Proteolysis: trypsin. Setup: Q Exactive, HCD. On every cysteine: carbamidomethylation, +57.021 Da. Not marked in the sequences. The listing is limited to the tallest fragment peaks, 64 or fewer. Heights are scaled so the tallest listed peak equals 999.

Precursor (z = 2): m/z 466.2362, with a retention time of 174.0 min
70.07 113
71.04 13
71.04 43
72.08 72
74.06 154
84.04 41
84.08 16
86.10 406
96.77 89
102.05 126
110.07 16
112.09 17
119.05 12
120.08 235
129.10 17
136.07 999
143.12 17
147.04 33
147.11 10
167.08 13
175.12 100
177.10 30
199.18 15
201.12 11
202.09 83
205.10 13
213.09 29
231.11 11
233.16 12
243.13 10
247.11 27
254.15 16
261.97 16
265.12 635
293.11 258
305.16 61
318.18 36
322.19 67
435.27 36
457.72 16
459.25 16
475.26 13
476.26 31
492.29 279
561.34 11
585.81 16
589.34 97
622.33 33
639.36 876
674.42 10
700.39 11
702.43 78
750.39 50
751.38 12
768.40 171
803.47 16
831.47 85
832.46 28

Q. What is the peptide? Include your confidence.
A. YEFGIFR (very high)

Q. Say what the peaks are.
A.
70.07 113 unassigned
71.04 13 unassigned
71.04 43 unassigned
72.08 72 unassigned
74.06 154 unassigned
84.04 41 Imm-E-H2O
84.08 16 unassigned
86.10 406 Imm-L/I
96.77 89 unassigned
102.05 126 Imm-E
110.07 16 unassigned
112.09 17 Imm-R-NH3
119.05 12 unassigned
120.08 235 Imm-F
129.10 17 unassigned
136.07 999 Imm-Y
143.12 17 unassigned
147.04 33 unassigned
147.11 10 unassigned
167.08 13 unassigned
175.12 100 y1
177.10 30 int FG-CO
199.18 15 unassigned
201.12 11 unassigned
202.09 83 unassigned
205.10 13 int FG
213.09 29 unassigned
231.11 11 unassigned
233.16 12 unassigned
243.13 10 unassigned
247.11 27 unassigned
254.15 16 unassigned
261.97 16 unassigned
265.12 635 a2
293.11 258 b2
305.16 61 y2-NH3
318.18 36 int FGI
322.19 67 y2
435.27 36 y3
457.72 16 precursor-NH3++
459.25 16 unassigned
475.26 13 y4-NH3
476.26 31 unassigned
492.29 279 y4
561.34 11 unassigned
585.81 16 unassigned
589.34 97 unassigned
622.33 33 y5-NH3
639.36 876 y5
674.42 10 unassigned
700.39 11 unassigned
702.43 78 unassigned
750.39 50 y6-H2O
751.38 12 unassigned
768.40 171 y6
803.47 16 unassigned
831.47 85 unassigned
832.46 28 unassigned

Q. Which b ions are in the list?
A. b2.

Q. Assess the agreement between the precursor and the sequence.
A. From the calculated m/z, 466.2373, an error of -2.3 ppm follows.

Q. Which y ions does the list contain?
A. y1, y2, y3, y4, y5 and y6.

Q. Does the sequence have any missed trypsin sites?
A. Zero missed sites.